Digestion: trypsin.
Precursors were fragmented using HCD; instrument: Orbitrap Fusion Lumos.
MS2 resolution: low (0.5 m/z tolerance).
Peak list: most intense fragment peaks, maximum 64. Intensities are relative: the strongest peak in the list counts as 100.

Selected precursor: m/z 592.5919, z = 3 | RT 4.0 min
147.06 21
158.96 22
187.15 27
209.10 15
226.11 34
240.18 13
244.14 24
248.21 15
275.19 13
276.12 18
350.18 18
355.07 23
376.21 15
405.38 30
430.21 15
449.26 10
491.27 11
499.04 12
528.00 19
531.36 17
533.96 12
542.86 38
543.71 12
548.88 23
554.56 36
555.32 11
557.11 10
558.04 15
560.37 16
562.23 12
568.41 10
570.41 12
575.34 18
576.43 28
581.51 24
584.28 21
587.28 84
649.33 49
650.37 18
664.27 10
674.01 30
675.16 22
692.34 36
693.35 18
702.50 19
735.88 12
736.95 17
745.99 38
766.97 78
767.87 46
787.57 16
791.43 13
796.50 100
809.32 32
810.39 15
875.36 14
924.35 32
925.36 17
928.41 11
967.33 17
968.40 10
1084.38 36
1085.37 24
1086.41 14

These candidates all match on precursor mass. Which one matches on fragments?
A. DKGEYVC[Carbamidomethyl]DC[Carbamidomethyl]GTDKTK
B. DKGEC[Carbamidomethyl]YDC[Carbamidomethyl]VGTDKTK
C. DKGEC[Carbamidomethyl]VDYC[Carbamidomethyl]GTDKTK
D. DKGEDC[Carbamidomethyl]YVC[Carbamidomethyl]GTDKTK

DKGEYVC[Carbamidomethyl]DC[Carbamidomethyl]GTDKTK, listed as A.

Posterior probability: 99%
Assigned peaks: 147.06 -> y1, 226.11 -> b2-18, 244.14 -> b2, 248.21 -> y2, 376.21 -> y3, 405.38 -> y7^2+, 430.21 -> b4, 491.27 -> y4, 542.86 -> y9^2+, 554.56 -> y14^3+, 649.33 -> y6, 650.37 -> y6 isotope, 664.27 -> a6, 674.01 -> y11^2+, 692.34 -> b6, 693.35 -> b6 isotope, 766.97 -> y13^2+, 809.32 -> y7, 810.39 -> y7 isotope, 924.35 -> y8, 925.36 -> y8 isotope, 967.33 -> b8, 968.40 -> b8 isotope, 1084.38 -> y9, 1085.37 -> y9 isotope